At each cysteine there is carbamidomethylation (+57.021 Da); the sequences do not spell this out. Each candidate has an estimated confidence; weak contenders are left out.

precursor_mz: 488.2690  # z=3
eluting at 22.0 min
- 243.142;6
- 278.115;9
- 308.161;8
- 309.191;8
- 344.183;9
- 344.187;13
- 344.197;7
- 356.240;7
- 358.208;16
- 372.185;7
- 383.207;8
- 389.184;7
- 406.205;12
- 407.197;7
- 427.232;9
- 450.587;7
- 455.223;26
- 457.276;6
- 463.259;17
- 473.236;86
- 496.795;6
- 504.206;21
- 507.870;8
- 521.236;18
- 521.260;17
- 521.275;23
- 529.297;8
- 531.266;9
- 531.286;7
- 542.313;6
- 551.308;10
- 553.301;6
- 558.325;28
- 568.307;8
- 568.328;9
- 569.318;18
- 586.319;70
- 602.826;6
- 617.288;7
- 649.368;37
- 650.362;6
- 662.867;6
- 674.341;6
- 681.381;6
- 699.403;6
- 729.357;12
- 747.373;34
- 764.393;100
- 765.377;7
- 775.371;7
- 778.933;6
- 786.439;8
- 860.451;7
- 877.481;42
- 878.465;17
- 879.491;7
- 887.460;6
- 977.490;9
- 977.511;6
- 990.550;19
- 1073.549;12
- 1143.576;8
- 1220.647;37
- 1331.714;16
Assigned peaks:
- 243.142: b3
- 278.115: internal-YN
- 344.183: internal-TEI
- 344.197: b4
- 358.208: y3
- 406.205: internal-KYN
- 455.223: b5-H2O
- 463.259: b9-NH3++
- 473.236: b5
- 521.236: internal-DKYN
- 521.275: y4
- 551.308: y9-H2O++
- 553.301: b10++
- 558.325: a6
- 568.307: b6-H2O
- 586.319: b6
- 649.368: y5
- 681.381: b7-H2O
- 699.403: b7
- 747.373: y6-NH3
- 764.393: y6
- 860.451: y7-NH3
- 877.481: y7
- 990.550: y8
- 1220.647: y10
- 1331.714: y11-NH3
Leading candidate: GGKTEIIDKYNPK (secure)
Modified residues: none | Chemical formula: C65H107N17O21 | Error: +1.7 ppm | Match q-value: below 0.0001 | From protein: RHS repeat-associated core domain-containing protein (D1632_15395, A0A3M7L9P9) | Protein's organism: Chryseobacterium nematophagum | Order not shown by the fragments: G1-K3, N11-K13

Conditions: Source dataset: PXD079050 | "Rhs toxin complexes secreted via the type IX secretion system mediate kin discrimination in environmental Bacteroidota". The sample was obtained from Chryseobacterium nematophagum. Experimental condition: material: culture supernatant (secreted proteins); time: overnight culture; extract: TCA precipitation. The proteins underwent trypsin digestion. Acquisition instrument: timsTOF HT.